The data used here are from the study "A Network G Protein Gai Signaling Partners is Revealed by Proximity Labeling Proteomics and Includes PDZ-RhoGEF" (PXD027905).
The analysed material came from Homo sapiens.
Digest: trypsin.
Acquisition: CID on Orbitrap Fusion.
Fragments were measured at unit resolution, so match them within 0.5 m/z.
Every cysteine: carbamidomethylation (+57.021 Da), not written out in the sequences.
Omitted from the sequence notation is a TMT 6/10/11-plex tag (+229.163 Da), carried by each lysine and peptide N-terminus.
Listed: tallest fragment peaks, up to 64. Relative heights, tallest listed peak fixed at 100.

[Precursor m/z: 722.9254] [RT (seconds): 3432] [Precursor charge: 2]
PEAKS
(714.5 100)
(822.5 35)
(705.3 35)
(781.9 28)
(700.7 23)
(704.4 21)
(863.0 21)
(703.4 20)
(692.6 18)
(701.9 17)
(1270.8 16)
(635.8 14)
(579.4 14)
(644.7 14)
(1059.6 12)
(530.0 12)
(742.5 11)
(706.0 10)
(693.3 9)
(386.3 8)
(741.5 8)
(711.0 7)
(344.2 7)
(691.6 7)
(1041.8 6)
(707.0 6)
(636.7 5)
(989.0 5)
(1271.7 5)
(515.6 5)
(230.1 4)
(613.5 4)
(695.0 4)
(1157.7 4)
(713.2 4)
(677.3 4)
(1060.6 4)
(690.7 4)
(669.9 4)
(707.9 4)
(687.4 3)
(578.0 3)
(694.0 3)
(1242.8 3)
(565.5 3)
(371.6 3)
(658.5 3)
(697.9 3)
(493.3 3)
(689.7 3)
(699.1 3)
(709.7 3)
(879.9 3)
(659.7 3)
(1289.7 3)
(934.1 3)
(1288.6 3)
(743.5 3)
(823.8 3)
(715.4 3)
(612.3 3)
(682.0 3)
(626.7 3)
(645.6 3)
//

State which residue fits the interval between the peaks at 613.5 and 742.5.
The match is glutamate (E): gap 129.0, residue mass 129.0.

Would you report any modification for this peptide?
None.

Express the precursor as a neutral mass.
Applying (m/z − 1.00728) × 2 yields 1443.836 Da.

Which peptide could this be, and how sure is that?
RVQESTQVLR
Posterior probability: 98%

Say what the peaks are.
703.4	y6
1059.6	y9
386.3	b1
613.5	b3
742.5	b4
1157.7	b8
579.4	b8^2
1270.8	b9
1242.8	a9
743.5	b4 13C
1060.6	y9 13C
1271.7	b9 13C

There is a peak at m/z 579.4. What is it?
The m/z 579.4 peak is b8^2, meaning the first 8 residues (RVQESTQV), charge 2+.

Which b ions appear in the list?
b1, b3, b4, b8 and b9.

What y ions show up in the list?
y6 and y9.

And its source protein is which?
Formin-like protein 1 (FMNL1, O95466), residues 113 to 122 (not unique: other genes encoding it, 1).